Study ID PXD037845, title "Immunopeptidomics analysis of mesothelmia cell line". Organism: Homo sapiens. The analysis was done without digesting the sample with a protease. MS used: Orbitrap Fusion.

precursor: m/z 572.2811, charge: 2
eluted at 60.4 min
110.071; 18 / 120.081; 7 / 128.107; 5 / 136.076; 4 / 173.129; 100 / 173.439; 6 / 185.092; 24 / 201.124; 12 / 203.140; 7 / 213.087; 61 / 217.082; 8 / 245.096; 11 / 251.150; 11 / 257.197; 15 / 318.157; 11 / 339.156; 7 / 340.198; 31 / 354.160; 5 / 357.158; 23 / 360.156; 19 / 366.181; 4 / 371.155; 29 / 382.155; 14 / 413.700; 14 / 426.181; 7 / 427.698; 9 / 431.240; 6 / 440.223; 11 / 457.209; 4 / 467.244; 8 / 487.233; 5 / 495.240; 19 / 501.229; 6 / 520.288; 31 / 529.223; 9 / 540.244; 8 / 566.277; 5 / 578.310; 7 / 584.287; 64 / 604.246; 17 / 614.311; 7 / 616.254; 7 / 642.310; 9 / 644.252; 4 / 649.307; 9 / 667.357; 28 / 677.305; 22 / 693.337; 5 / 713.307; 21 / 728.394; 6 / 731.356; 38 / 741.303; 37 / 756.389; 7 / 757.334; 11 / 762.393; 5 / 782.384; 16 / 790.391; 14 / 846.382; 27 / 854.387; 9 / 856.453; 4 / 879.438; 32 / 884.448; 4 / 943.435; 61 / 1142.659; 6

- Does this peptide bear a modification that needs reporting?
  Yep: oxidation on M7.

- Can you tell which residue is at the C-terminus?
  Alanine [A].

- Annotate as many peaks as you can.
  203.140 y2 +LA | 340.198 y3 +H | 487.233 y4 +M(ox) | 584.287 y5 +P | 731.356 y6 +F | 366.181 y6(2+) | 846.382 y7 +D | 943.435 y8 +P | 201.124 b2 +SI | 520.288 y5-CH4SO | 667.357 y6-CH4SO | 782.384 y7-CH4SO | 879.438 y8-CH4SO | 173.129 a2 | 360.156 int PDF | 382.155 int PM(ox)H | 457.209 int PDFP | 495.240 int PM(ox)HL | 529.223 int FPM(ox)H | 604.246 int PDFPM(ox) | 741.303 int PDFPM(ox)H | 110.071 H immonium | 120.081 F immonium

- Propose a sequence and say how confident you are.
  SIPDFPM(ox)HLA 0.99